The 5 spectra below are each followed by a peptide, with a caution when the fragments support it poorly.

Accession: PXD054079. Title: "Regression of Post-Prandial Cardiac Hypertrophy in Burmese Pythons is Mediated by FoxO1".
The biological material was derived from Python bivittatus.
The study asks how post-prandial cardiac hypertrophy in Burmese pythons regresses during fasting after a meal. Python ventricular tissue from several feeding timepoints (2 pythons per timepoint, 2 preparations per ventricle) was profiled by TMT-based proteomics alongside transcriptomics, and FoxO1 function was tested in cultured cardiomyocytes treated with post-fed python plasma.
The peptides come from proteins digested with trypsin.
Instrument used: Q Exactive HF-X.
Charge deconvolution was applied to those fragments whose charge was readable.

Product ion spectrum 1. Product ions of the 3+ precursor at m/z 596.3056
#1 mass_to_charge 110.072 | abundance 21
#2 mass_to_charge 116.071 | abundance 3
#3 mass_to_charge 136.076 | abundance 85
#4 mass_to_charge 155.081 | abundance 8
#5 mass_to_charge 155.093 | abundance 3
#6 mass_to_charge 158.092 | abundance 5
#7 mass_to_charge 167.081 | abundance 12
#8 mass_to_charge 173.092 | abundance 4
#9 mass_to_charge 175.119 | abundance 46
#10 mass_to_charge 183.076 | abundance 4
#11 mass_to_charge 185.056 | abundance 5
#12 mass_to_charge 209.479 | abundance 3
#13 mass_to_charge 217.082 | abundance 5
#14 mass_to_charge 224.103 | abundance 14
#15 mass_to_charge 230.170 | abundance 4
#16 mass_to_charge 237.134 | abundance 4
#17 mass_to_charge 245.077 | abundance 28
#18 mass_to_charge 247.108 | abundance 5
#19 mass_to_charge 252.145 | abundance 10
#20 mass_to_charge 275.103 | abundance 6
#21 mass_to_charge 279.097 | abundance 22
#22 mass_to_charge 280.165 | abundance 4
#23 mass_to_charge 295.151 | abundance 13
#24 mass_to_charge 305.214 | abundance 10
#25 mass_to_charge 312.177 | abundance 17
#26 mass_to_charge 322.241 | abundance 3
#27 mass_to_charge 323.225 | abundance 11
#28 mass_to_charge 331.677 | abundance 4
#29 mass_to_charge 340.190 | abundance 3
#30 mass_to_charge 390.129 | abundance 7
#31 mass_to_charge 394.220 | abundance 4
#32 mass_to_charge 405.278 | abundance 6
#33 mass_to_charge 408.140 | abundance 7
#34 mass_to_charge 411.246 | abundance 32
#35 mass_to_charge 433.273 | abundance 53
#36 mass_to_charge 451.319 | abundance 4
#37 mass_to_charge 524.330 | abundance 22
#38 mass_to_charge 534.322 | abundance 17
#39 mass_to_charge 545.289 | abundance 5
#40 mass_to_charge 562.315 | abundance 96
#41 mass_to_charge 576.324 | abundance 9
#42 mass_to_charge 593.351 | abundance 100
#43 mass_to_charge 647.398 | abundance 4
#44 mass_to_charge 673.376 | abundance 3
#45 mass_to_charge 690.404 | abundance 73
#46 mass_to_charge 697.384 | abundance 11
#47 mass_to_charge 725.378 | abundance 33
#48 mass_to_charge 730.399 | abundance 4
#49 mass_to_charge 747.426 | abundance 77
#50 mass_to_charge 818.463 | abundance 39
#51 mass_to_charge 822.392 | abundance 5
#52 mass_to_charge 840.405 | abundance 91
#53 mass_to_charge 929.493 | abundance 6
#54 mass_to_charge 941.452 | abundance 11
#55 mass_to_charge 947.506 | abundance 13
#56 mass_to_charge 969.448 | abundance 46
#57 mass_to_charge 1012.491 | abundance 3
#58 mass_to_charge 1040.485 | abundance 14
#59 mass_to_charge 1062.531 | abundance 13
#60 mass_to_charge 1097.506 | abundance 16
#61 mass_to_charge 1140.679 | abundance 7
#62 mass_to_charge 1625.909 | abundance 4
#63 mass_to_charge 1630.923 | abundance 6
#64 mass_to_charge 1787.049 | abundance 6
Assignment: [+304.2071]-QEYDEAGPS[-18.0106]IVHR
Match confidence: 90%
Elemental formula: C72[13C]7H120N20[15N]2O25 | Mass error: -1.2 ppm | Intensity explained: 92% | Cleavages seen: 12 of 12 | Residues the ladder does not order: none
Peak annotations: 110.072 imm(H), 136.076 imm(Y), 155.081 internal GP, 158.092 y1-NH3, 167.081 internal PS[-18.0106], 175.119 y1, 217.082 internal DE-CO, 224.103 internal GPS[-18.0106], 237.134 internal VH, 245.077 internal DE, 279.097 internal YD, 280.165 internal PS[-18.0106]I, 295.151 y2-NH3, 305.214 intact tag, 312.177 y2, 390.129 internal EYD-H2O, 394.220 y3-NH3, 405.278 a1, 408.140 internal EYD, 411.246 y3, 433.273 b1, 524.330 y4, 534.322 a2, 545.289 b2-NH3, 562.315 b2, 576.324 y5-NH3, 593.351 y5, 673.376 y6-NH3, 690.404 y6, 697.384 a3, 725.378 b3, 730.399 y7-NH3, 747.426 y7, 818.463 y8, 822.392 b4-H2O, 840.405 b4, 929.493 y9-H2O, 941.452 a5, 947.506 y9, 969.448 b5, 1012.491 a6, 1040.485 b6, 1062.531 y10, 1097.506 b7

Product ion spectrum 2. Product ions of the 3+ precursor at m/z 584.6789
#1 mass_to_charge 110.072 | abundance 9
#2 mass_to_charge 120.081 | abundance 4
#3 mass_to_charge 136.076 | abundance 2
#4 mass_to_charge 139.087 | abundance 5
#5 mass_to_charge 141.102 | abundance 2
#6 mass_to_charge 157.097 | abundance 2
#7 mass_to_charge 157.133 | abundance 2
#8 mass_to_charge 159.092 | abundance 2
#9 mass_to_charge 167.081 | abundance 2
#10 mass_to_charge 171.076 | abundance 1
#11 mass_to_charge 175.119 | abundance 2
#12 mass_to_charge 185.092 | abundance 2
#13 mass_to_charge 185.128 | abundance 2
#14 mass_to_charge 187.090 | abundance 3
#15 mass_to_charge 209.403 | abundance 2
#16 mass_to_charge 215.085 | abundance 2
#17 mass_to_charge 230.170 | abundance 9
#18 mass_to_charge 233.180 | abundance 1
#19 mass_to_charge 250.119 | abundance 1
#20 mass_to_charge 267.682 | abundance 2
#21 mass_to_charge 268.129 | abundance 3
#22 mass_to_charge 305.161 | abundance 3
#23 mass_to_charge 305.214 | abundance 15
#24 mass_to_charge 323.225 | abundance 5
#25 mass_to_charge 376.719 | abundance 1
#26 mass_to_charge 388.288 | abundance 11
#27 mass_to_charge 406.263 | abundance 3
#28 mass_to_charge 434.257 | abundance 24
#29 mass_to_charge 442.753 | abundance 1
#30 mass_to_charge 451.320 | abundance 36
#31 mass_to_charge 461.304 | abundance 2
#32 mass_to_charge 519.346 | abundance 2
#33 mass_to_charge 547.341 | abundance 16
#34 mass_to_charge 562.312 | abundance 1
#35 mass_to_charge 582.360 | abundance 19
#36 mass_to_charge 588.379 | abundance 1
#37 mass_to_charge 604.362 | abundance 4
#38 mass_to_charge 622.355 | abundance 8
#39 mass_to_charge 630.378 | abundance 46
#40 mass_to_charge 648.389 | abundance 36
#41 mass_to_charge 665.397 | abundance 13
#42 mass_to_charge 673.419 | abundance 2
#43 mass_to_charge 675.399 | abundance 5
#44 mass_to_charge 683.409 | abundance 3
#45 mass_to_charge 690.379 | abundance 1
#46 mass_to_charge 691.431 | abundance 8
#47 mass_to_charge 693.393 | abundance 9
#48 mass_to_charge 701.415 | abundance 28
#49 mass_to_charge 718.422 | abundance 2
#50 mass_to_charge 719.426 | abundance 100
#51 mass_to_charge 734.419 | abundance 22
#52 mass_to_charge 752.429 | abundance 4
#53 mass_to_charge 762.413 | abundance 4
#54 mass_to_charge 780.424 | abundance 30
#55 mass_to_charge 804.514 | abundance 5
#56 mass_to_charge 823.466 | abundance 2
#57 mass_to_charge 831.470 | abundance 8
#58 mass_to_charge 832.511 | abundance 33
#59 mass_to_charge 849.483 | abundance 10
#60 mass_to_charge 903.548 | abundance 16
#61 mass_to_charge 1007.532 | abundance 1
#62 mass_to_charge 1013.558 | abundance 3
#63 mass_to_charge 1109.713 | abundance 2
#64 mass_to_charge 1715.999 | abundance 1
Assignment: [+304.2071]-EITALAPS[-18.0106]TMK[+304.2071]
Match confidence: 45%
Alternative assignments: [+304.2071]-EITALAPST[-18.0106]MK[+304.2071] (45%)
Peak annotations under the best match: 139.087 internal PS[-18.0106]-CO, 157.133 internal AL-CO, 167.081 internal PS[-18.0106], 171.076 internal S[-18.0106]T, 185.128 internal AL, 250.119 internal PS[-18.0106]T-H2O, 268.129 internal PS[-18.0106]T, 305.214 intact tag, 376.719 y4++, 406.263 a1, 434.257 b1, 451.320 y1, 519.346 a2, 547.341 b2, 582.360 y2, 630.378 b3-H2O, 648.389 b3, 665.397 y3-H2O, 683.409 y3, 691.431 a4, 701.415 b4-H2O, 719.426 b4, 734.419 y4-H2O, 752.429 y4, 804.514 a5, 831.470 y5-H2O, 832.511 b5, 849.483 y5, 903.548 b6

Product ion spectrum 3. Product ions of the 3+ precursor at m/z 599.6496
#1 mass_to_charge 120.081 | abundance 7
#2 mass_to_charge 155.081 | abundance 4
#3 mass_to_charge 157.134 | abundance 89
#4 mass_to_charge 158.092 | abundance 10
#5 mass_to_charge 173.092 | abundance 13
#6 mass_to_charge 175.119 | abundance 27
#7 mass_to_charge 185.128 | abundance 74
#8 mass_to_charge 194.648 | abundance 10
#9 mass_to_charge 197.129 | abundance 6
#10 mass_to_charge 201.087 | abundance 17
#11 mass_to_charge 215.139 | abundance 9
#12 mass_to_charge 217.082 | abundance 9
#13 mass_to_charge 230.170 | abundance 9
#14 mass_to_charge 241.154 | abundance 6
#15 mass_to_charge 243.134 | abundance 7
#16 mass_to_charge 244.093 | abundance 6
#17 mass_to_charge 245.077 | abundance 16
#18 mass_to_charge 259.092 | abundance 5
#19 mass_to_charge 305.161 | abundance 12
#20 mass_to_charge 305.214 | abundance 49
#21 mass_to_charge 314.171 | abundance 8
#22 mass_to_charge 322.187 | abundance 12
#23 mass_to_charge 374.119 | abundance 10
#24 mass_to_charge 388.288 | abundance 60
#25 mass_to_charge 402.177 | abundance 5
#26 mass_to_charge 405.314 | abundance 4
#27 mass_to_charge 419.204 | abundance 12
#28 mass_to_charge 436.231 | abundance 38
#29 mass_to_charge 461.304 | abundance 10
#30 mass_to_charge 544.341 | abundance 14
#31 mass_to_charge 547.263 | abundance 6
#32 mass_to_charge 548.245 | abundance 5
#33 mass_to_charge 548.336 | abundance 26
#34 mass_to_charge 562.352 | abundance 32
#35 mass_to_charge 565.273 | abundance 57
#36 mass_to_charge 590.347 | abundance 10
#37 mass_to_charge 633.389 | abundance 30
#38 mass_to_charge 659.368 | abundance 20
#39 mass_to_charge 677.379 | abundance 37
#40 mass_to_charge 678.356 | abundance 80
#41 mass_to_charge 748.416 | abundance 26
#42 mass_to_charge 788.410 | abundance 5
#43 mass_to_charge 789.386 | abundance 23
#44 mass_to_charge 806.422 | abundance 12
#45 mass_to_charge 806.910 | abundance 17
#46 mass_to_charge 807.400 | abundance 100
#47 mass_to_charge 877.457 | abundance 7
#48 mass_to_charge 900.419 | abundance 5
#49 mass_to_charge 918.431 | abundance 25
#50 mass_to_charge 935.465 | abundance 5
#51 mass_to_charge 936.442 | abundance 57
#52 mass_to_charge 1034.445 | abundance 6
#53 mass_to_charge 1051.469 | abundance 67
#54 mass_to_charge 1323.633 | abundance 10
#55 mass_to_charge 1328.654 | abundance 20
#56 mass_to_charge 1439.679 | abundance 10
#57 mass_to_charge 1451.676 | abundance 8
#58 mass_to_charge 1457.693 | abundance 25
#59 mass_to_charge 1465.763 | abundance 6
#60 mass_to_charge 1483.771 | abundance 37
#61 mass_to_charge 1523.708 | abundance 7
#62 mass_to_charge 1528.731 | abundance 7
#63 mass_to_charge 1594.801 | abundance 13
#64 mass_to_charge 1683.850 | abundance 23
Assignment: LAEK[+304.2071]DEEIENFR
Match confidence: 99%
Elemental formula: C72[13C]7H126N18[15N]2O27 | Mass error: -0.4 ppm | Intensity explained: 83% | Cleavages seen: 11 of 11 | Residues the ladder does not order: none
Peak annotations: 120.081 imm(F), 157.134 a2, 158.092 y1-NH3, 173.092 internal AE-CO, 175.119 y1, 185.128 b2, 201.087 internal AE, 215.139 internal EI-CO, 217.082 internal DE-CO, 243.134 internal EI, 244.093 internal EN, 245.077 internal DE, 259.092 internal EE, 305.161 y2-NH3, 305.214 intact tag, 314.171 b3, 322.187 y2, 374.119 internal DEE, 419.204 y3-NH3, 436.231 y3, 544.341 internal EK[+304.2071]-H2O, 547.263 y4-H2O, 548.245 y4-NH3, 548.336 internal K[+304.2071]D, 562.352 internal EK[+304.2071], 565.273 y4, 633.389 internal AEK[+304.2071], 659.368 internal EK[+304.2071]D-H2O, 677.379 internal EK[+304.2071]D, 678.356 y5, 748.416 internal AEK[+304.2071]D, 789.386 y6-H2O, 806.422 internal EK[+304.2071]DE, 806.910 y10++, 807.400 y6, 918.431 y7-H2O, 936.442 y7, 1034.445 y8-NH3, 1051.469 y8, 1465.763 y9-H2O, 1483.771 y9, 1594.801 y10-H2O, 1683.850 y11

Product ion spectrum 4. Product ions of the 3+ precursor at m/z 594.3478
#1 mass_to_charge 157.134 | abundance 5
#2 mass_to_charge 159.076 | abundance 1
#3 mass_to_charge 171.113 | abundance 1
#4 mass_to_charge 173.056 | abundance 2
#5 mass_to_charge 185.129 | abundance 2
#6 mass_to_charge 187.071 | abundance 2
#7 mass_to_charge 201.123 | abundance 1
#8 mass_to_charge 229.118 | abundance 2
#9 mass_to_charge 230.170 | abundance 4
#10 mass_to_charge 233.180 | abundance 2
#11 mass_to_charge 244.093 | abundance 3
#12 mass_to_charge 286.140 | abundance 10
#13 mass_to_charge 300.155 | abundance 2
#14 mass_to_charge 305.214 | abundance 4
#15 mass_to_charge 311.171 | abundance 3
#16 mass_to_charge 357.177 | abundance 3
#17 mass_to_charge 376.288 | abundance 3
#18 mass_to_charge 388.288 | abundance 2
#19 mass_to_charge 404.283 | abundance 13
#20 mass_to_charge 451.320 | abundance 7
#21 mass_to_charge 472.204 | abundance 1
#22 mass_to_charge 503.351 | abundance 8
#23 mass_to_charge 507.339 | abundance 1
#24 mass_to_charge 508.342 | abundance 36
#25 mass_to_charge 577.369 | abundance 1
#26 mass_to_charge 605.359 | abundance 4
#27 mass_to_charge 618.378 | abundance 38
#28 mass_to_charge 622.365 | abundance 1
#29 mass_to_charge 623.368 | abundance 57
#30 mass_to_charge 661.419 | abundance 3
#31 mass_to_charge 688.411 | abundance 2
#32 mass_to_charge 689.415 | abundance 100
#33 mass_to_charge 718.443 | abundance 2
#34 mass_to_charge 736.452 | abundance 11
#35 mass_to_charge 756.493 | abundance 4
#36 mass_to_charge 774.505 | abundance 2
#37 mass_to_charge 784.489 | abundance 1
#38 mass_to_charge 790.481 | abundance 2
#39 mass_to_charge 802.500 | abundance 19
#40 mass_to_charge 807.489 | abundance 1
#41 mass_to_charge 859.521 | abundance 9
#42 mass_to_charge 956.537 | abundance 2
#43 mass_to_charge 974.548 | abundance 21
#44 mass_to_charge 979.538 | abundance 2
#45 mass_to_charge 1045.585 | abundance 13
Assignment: [+304.2071]-VVDALGN[+0.9840]AIDGK[+304.2071]
Match confidence: 99%
Elemental formula: C66[13C]14H135N15[15N]4O25 | Mass error: -0.7 ppm | Intensity explained: 95% | Cleavages seen: 11 of 11 | Residues the ladder does not order: none
Peak annotations: 157.134 internal AL-CO, 159.076 internal DA-CO, 171.113 internal LG, 173.056 internal GN[+0.9840], 185.129 internal AL, 187.071 internal DA, 201.123 internal ID-CO, 229.118 internal ID, 244.093 internal GN[+0.9840]A, 286.140 internal VDA, 300.155 internal DAL, 305.214 intact tag, 357.177 internal DALG, 376.288 a1, 404.283 b1, 451.320 y1, 503.351 b2, 508.342 y2, 605.359 y3-H2O, 618.378 b3, 623.368 y3, 661.419 a4, 689.415 b4, 718.443 y4-H2O, 736.452 y4, 774.505 a5, 784.489 b5-H2O, 802.500 b5, 807.489 y5, 859.521 b6, 956.537 b7-H2O, 974.548 b7, 979.538 y7, 1045.585 b8

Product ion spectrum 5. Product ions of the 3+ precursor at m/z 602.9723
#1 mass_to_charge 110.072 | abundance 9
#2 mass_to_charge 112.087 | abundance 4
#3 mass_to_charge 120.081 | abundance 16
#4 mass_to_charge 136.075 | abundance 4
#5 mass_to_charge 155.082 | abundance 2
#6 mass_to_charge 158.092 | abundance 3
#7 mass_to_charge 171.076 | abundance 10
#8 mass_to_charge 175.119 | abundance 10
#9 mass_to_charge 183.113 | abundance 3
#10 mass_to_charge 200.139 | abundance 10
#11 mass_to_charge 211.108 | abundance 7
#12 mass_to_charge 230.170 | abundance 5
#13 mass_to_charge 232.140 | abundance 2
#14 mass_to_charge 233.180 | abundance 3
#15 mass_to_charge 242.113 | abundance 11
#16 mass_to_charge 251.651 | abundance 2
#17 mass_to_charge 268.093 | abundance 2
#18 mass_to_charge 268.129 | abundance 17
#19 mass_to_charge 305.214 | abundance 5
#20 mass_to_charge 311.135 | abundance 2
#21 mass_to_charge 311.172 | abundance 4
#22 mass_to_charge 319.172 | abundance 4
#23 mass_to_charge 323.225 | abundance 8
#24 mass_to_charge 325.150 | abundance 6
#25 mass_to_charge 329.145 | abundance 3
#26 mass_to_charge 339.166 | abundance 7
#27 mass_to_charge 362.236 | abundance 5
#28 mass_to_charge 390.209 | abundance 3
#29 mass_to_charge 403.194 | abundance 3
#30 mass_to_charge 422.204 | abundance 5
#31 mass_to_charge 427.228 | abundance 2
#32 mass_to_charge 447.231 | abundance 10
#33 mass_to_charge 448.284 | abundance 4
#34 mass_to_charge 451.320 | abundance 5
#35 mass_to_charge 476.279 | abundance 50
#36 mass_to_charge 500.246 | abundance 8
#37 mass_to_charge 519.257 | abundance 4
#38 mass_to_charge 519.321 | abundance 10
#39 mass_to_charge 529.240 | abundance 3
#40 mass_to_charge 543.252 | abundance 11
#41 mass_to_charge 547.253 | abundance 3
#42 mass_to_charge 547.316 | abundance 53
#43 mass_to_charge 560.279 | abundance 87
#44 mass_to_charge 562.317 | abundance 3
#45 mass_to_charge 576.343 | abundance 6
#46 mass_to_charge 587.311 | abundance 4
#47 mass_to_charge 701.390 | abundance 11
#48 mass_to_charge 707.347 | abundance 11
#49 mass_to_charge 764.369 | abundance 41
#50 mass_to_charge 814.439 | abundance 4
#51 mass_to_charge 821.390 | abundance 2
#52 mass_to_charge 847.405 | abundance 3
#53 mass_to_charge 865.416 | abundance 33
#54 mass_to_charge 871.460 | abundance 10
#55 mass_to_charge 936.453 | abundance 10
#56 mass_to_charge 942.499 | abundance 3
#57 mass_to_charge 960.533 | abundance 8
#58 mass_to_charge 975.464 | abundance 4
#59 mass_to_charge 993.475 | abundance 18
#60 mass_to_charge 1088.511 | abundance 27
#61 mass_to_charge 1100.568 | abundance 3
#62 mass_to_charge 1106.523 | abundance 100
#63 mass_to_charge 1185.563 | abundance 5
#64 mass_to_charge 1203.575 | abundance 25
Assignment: [+304.2071]-GNAGPP[+15.9949]GATGFP[+15.9949]GASGR
Match confidence: 90%
Elemental formula: C70[13C]7H120N22[15N]2O26 | Mass error: -1.7 ppm | Intensity explained: 87% | Cleavages seen: 16 of 16 | Residues the ladder does not order: none
Peak annotations: 112.087 imm(R-NH3), 120.081 imm(F), 155.082 internal GP, 158.092 y1-NH3, 171.076 internal P[+15.9949]G, 175.119 y1, 183.113 internal PP[+15.9949]-CO, 211.108 internal PP[+15.9949], 232.140 y2, 242.113 internal P[+15.9949]GA, 268.129 internal GPP[+15.9949], 305.214 intact tag, 319.172 y3, 325.150 internal GPP[+15.9949]G, 329.145 internal P[+15.9949]GAS, 339.166 internal AGPP[+15.9949], 362.236 b1, 390.209 y4, 447.231 y5, 448.284 a2, 476.279 b2, 519.321 a3, 543.252 y6-NH3, 547.253 internal P[+15.9949]GATGF, 547.316 b3, 560.279 y6, 587.311 b4-NH3, 701.390 b5, 707.347 y7, 764.369 y8, 814.439 b6, 847.405 y9-H2O, 865.416 y9, 871.460 b7, 936.453 y10, 942.499 b8, 975.464 y11-H2O, 993.475 y11, 1088.511 y12-H2O, 1100.568 b10, 1106.523 y12, 1185.563 y13-H2O, 1203.575 y13